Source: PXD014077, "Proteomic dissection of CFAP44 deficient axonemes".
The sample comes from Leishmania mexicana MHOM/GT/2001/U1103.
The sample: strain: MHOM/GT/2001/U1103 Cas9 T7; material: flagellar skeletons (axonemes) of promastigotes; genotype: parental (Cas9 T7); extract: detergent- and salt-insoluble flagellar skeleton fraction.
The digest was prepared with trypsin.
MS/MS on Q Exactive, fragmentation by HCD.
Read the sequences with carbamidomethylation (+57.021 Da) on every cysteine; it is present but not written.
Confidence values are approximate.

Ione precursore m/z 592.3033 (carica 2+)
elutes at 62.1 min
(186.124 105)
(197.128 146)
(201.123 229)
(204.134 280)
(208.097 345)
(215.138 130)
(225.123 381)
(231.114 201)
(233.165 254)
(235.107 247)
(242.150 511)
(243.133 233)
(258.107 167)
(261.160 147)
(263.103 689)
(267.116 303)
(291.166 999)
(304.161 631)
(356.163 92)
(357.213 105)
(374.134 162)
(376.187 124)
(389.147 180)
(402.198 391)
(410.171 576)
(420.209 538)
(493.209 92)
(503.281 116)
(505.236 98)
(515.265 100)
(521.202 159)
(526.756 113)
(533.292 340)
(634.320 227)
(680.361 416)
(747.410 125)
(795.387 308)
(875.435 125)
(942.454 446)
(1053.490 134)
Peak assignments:
- y2-H2O, 186.124
- y2, 204.134
- internal LE-CO, 215.138
- b2-NH3, 225.123
- internal FL-CO, 233.165
- internal FD-CO, 235.107
- b2, 242.150
- internal LE, 243.133
- internal FL, 261.160
- internal FD, 263.103
- y3, 291.166
- internal DFL, 376.187
- y4-H2O, 402.198
- internal FDF, 410.171
- y4, 420.209
- y9-H2O++, 526.756
- y5, 533.292
- y6, 680.361
- y7, 795.387
- b7-H2O, 875.435
- y8, 942.454
- y9-NH3, 1053.490
Sequence: LQFDFLESGK 99%
Modified residues: none; Elemental formula: C55H82N12O17; Precursor error: -0.0 ppm; Share of listed intensity explained: 68%; Bond coverage: 7 of 9; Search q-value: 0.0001; Species: Leishmania mexicana